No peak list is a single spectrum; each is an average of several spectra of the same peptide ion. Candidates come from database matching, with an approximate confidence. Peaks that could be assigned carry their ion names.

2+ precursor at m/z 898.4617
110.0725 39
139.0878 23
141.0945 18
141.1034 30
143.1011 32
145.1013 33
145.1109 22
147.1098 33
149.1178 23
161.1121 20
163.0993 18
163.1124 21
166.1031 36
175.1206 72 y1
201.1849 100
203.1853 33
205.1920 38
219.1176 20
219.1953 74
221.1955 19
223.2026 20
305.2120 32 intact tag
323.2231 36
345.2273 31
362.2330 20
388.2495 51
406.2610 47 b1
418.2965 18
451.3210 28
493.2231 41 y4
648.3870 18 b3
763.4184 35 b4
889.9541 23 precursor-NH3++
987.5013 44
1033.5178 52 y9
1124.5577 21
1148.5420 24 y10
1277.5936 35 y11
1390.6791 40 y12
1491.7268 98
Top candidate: (+304.21)-TIEDLNAIESC(+57.02)AR
Probability correct: 99%
Mods: an iTRAQ 8-plex tag on the N-terminus and carbamidomethylation on C11; Calculated mass: 1794.9089 Da; Protein: Nitrite reductase (NADH) large subunit (nirB, P08201); Taxon: Escherichia coli

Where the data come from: Sample species: Escherichia coli. The technique used to fragment the peptides was HCD.